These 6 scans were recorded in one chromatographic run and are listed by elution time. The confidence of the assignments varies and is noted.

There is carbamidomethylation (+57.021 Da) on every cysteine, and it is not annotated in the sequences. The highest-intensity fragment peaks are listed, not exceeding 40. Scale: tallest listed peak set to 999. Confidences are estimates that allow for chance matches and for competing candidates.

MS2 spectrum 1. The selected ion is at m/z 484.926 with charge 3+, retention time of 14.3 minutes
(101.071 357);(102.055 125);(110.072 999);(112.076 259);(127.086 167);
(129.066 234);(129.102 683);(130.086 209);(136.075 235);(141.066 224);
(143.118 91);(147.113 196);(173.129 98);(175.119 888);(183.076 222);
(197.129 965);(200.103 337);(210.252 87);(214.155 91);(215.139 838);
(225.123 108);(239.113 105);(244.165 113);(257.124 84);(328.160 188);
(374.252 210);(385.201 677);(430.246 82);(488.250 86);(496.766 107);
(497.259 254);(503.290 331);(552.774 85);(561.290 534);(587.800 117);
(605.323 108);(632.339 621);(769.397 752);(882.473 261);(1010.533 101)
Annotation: 175.119 is y1 +R; 374.252 is y3 +AK; 503.290 is y4 +E; 632.339 is y5 +E; 769.397 is y6 +H; 385.201 is y6^2; 882.473 is y7 +I; 1010.533 is y8 +Q; 605.323 is y10^2 +AQ; 496.766 is y8-18^2; 497.259 is y8-17^2; 561.290 is y9-17^2; 225.123 is b2-18; 102.055 is a1; 215.139 is a2; 200.103 is int. AQ; 257.124 is int. QQ; 328.160 is int. AQQ; 101.071 is imm Q; 110.072 is imm H
Best hit: ELAQQIHEEAKR via the M+1 peak
Estimated confidence: 99%

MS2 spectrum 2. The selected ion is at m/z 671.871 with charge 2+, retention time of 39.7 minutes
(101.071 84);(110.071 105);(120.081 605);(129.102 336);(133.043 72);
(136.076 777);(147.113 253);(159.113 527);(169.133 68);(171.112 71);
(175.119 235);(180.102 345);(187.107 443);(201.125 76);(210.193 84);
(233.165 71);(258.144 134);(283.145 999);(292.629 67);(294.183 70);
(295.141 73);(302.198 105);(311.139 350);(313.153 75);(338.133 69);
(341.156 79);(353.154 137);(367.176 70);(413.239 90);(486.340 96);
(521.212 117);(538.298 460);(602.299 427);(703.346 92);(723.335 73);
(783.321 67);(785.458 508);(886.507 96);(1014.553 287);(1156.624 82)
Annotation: 175.119 is y1 +R; 486.340 is y4 +LVV; 785.458 is y7 +PSD; 886.507 is y8 +T; 1014.553 is y10 +GA; 1156.624 is y12 +AA; 187.107 is b2 +SV; 258.144 is b3 +A; 159.113 is a2
Best hit: SVAAGATPSDLVVR
Estimated confidence: 99%

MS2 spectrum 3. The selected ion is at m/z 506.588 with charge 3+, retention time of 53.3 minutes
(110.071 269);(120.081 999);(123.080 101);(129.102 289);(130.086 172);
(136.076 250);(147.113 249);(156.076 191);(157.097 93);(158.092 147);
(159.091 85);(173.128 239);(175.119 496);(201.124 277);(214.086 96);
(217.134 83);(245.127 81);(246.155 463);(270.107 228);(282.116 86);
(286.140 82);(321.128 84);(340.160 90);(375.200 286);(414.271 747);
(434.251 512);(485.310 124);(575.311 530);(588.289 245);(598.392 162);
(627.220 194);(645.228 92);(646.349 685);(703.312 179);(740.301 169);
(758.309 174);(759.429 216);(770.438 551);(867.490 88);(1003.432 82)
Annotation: 175.119 is y1 +R; 246.155 is y2 +A; 375.200 is y3 +E; 575.311 is y5 +SI; 646.349 is y6 +A; 759.429 is y7 +L; 282.116 is b3 +GHS; 645.228 is b6 +M[Oxidation]ES; 758.309 is b7 +I; 158.092 is y1-17; 627.220 is b6-18; 740.301 is b7-18; 110.071 is imm H
Best hit: GHSM[Oxidation]ESILASIEAR via the M+1 peak
Estimated confidence: 99%

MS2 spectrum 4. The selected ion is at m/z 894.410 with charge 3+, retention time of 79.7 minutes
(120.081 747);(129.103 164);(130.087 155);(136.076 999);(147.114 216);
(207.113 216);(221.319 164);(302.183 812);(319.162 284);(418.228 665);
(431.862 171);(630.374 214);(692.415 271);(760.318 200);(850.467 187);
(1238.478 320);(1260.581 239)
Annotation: 147.114 is y1 +K; 319.162 is y3 +GD; 418.228 is y4 +V; 630.374 is y6 +LV; 850.467 is y8 +GY; 760.318 is b7; 1238.478 is b11; 129.103 is y1-18; 130.087 is y1-17; 120.081 is imm F; 136.076 is imm Y
Best hit: YDSVHGTYAEDVSFEEGYLVVGDK via the M+2 peak
Estimated confidence: 90%

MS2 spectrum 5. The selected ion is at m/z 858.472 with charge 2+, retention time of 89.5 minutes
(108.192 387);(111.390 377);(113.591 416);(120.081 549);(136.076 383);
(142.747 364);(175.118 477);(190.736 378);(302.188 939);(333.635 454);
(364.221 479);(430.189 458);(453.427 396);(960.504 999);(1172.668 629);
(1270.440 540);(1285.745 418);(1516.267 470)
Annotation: 175.118 is y1 +R; 960.504 is y9; 1172.668 is y11 +LV; 1285.745 is y12 +I; 430.189 is b5
Best hit: LGGSDILVSELGLGTQR via the M+1 peak
Estimated confidence: 90%

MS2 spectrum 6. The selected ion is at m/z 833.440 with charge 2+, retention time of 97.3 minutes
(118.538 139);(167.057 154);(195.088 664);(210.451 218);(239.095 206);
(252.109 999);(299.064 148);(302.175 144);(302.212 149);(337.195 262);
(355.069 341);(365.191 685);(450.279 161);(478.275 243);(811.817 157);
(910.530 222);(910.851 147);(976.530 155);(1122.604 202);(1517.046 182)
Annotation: 195.088 is b2 +GH; 252.109 is b3 +G; 365.191 is b4 +L; 478.275 is b5 +I; 910.530 is y8-64; 1122.604 is y10-64; 450.279 is a5
Best hit: GHGLIPDPEM[Oxidation]LLDLK via the M+2 peak
Estimated confidence: 30%

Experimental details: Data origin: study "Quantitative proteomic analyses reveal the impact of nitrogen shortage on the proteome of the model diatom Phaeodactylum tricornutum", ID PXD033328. Organism: Phaeodactylum tricornutum. The study provides a reference proteome of the model diatom Phaeodactylum tricornutum under nitrogen shortage. Cells were grown for 7 days in triplicate flasks in nitrogen-rich (10N10P) or nitrate-free (00N10P) artificial seawater medium, and proteomes were compared by label-free quantitative proteomics. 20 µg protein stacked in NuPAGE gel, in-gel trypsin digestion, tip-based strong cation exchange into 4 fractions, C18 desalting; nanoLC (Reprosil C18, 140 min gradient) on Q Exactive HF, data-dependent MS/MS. Protease for the digest: trypsin. Fragment spectra were generated by HCD and measured on Q Exactive HF.